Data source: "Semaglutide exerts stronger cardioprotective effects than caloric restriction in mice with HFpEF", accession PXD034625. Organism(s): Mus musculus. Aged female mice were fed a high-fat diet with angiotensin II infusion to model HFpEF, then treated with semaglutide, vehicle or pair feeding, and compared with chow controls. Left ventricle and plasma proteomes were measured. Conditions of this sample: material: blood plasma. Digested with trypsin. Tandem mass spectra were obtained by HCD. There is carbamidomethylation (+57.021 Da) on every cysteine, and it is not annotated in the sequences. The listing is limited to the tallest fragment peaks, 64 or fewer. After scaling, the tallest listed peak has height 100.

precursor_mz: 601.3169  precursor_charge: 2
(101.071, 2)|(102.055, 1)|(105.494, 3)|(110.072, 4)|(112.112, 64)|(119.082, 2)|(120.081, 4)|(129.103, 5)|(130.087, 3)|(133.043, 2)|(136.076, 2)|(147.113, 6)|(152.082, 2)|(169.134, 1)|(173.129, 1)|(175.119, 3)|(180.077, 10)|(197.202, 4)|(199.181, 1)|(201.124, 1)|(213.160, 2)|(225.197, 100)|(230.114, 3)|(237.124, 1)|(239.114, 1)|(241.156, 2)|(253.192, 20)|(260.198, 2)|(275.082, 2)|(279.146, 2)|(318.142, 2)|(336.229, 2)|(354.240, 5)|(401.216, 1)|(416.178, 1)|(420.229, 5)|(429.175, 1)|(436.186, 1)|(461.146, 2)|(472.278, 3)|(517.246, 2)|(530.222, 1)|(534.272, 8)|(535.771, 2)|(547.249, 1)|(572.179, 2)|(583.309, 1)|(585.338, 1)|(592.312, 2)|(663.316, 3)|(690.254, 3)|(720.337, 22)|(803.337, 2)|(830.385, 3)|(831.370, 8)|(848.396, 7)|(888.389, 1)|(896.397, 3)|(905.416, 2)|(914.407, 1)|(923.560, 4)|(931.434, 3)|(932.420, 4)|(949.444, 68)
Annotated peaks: 101.071 -> Q immonium, 102.055 -> E immonium, 112.112 -> a1, 129.103 -> y1-H2O, 130.087 -> y1-NH3, 133.043 -> C(cam) immonium, 147.113 -> y1, 225.197 -> a2, 230.114 -> int TQ, 253.192 -> b2, 260.198 -> y2, 275.082 -> int NC, 336.229 -> b3-H2O, 354.240 -> b3, 416.178 -> int TQGE, 420.229 -> y3, 429.175 -> int QGEN, 461.146 -> int GENC, 517.246 -> y4-NH3, 534.272 -> y4, 592.312 -> prec-H2O(2+), 663.316 -> y5, 720.337 -> y6, 830.385 -> y7-H2O, 831.370 -> y7-NH3, 848.396 -> y7, 931.434 -> y8-H2O, 932.420 -> y8-NH3, 949.444 -> y8
Candidates:
* (+26)-LITQGENCIK: 0.70
Measured neutral mass: 1200.619 Da